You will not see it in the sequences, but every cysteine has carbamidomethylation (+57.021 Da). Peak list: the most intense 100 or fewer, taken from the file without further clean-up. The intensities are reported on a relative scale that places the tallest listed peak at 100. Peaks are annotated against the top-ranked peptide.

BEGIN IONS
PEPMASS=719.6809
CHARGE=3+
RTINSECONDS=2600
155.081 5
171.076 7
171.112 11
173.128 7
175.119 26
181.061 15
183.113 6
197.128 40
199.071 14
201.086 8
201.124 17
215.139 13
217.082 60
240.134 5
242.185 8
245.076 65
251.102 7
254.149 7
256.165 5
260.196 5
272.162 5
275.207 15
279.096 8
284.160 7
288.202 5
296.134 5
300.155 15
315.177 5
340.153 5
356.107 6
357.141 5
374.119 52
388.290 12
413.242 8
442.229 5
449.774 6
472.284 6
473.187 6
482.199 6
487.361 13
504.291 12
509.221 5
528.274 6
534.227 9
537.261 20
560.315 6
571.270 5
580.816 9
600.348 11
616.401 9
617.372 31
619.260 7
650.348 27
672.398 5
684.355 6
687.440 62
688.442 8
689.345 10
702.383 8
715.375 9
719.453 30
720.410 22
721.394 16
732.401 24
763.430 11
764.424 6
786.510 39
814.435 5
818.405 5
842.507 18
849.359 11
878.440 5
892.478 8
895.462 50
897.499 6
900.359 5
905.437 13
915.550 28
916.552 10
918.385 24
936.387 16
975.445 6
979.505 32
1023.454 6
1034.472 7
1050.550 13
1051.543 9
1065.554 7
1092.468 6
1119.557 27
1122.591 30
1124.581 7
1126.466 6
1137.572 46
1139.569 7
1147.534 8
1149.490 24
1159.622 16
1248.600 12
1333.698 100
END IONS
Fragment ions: 175.119 is y(1), 504.291 is y(4), 617.372 is y(5), 732.401 is y(6), 895.462 is y(7), 1065.554 is y(9), 1122.591 is y(10), 296.134 is b(3), 482.199 is b(5), 619.260 is b(6), 849.359 is b(8), 936.387 is b(9), 1092.468 is b(11), 1149.490 is b(12), 600.348 is y(5)-NH3, 715.375 is y(6)-NH3, 878.440 is y(7)-NH3, 509.221 is b(10)-H2O^2
Peptide matches:
1. GTHGEHTESVGGIYDLSNKR | confident
Modifications: none
Elemental formula: C90H141N29O33
Calculated monoisotopic mass: 2156.0247 Da
Precursor mass error: -1.8 ppm
Matched intensity: 19%
Bond coverage: 13 of 19
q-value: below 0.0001

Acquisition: The biological source of the sample is Schistosoma mansoni. The proteins underwent trypsin digestion.